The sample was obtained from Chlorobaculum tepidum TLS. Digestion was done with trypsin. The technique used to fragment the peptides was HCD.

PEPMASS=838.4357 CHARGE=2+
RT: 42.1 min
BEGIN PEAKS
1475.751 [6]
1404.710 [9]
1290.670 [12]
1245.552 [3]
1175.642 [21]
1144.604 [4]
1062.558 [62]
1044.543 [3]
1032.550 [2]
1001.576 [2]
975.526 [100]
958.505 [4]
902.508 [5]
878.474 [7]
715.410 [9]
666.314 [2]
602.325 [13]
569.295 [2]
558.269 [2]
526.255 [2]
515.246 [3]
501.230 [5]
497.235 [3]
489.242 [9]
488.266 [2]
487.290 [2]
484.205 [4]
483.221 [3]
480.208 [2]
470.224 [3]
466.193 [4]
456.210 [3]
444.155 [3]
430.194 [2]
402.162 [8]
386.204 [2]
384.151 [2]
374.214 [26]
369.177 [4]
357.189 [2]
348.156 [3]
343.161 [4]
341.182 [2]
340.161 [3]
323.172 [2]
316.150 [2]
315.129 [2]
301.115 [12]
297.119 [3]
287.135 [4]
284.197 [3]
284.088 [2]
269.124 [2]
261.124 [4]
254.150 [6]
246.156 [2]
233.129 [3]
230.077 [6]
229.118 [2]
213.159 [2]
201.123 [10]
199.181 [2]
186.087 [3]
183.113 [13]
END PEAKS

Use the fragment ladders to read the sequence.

Charge 2+ and m/z 838.4357 put the neutral mass of the precursor at 1674.857 Da.

From a start of water plus a proton (19.018), the y ions read from the C-terminal end:
y2 246.156: +227.138 = a gap that may be A + R, or L/I + N, or Q + V (this step gives no order)
y3 374.214: +128.058 = Q
y4 489.242: +115.028 = D
y5 602.325: +113.083 = L/I
y6 715.410: +113.085 = L/I
y7 878.474: +163.064 = Y
y8 975.526: +97.052 = P
y9 1062.558: +87.032 = S
y10 1175.642: +113.084 = L/I
y11 1290.670: +115.028 = D
y12 1404.710: +114.040 = N
y13 1475.751: +71.041 = A
Gap from the last y ion to MH+: 200.11 = a gap that may be L/I + S, or T + V (this step gives no order)

Beginning at a proton (1.007), read the b ions from the N-terminus:
b2 201.123: +200.116 = a gap that may be L/I + S, or T + V (this step gives no order)
b4 386.204: +185.081 = a gap that may be A + N, or G + Q (this step gives no order)
b5 501.230: +115.026 = D

These singly charged ions give only part of the sequence: [200.116 Da]ANDLSPYLLDQ[227.138 Da]. L = Leu or Ile.

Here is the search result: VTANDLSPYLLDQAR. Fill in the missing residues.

The gap of 200.116 is VT, calculated 200.116.
The gap of 227.138 is AR, calculated 227.138.
Peptide mass: 1674.858 Da (calculated).

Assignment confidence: very strong, 99%
Peak labels: 975.526 is y8; 1062.558 is y9; 374.214 is y3; 1175.642 is y10; 183.113 is b2-H2O; 602.325 is y5; 301.115 is int(AND); 1290.670 is y11; 201.123 is b2; 1404.710 is y12; 715.410 is y6; 489.242 is y4; 402.162 is int(TAND); 878.474 is y7; 254.150 is b3-H2O; 1475.751 is y13; 230.077 is int(ND); 501.230 is b5; 287.135 is int(TAN); 369.177 is b4-NH3; 484.205 is b5-NH3; 958.505 is y8-NH3; 343.161 is int(NDL); 261.124 is int(PY); 186.087 is int(AN); 483.221 is b5-H2O; 233.129 is int(PY-CO); 348.156 is int(SPY); 1044.543 is y9-H2O; 386.204 is b4; 316.150 is int(DLS); 430.194 is int(NDLS); 246.156 is y2; 487.290 is int(PYLL); 488.266 is y8 2+; 315.129 is int(DQA); 357.189 is y3-NH3; 229.118 is int(DL); 269.124 is int(TAN-H2O)